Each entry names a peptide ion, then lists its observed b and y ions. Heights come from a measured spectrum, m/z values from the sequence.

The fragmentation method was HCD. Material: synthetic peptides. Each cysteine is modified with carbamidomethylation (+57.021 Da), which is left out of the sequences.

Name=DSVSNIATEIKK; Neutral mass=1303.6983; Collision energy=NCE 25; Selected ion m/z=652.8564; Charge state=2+
Peak m/z      height [%]    ion
-----------------------------------------
147.11        11            y(1)
203.07        20            b(2)
275.21        13            y(2)
302.13        17            b(3)
388.29        7             y(3)
389.17        14            b(4)
458.78        3             y(8)^2+
502.29        31            y(9)^2+
503.21        4             b(5)
517.33        7             y(4)
551.83        41            y(10)^2+
595.34        24            y(11)^2+
616.29        18            b(6)
618.38        15            y(5)
687.33        3             b(7)
689.42        74            y(6)
802.50        25            y(7)
916.55        33            y(8)
1003.58       100           y(9)
1102.65       10            y(10)

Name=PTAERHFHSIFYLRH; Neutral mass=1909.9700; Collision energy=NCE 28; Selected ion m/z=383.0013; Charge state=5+
Peak m/z      height [%]    ion
-----------------------------------------
156.08        96            y(1)
156.59        1             y(2)^2+
199.11        7             b(2)
213.13        7             y(3)^2+
231.45        2             b(6)^3+
270.14        1             b(3)
278.15        3             b(5)^2+
294.67        13            y(4)^2+
312.18        54            y(2)
326.16        8             b(8)^3+
346.68        17            b(6)^2+
355.17        10            b(9)^3+
358.19        12            y(8)^3+
368.20        36            y(5)^2+
392.87        2             b(10)^3+
399.19        2             b(4)
407.22        7             y(9)^3+
420.21        10            b(7)^2+
425.26        100           y(3)
468.26        10            y(7)^2+
488.74        19            b(8)^2+
532.26        27            b(9)^2+
536.79        7             y(8)^2+
547.95        13            y(12)^3+
555.29        8             b(5)
571.63        5             y(13)^3+
588.33        84            y(4)
588.80        4             b(10)^2+
662.33        3             b(11)^2+
692.35        10            b(6)
735.39        54            y(5)
839.42        6             b(7)
848.48        5             y(6)
935.51        7             y(7)

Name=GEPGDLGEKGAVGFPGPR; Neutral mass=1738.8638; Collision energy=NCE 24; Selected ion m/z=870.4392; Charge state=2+
Peak m/z      height [%]    ion
-----------------------------------------
426.25        6             y(4)
569.26        4             b(6)
586.31        1             y(12)^2+
626.28        1             b(7)
630.34        6             y(6)
642.86        15            y(13)^2+
729.40        3             y(7)
755.32        4             b(8)
777.41        100           y(16)^2+
857.46        9             y(9)
883.42        1             b(9)
985.56        4             y(10)
1011.47       1             b(11)
1110.54       3             b(12)
1114.60       1             y(11)
1171.62       6             y(12)
1284.71       2             y(13)
1314.63       3             b(14)
1553.81       1             y(16)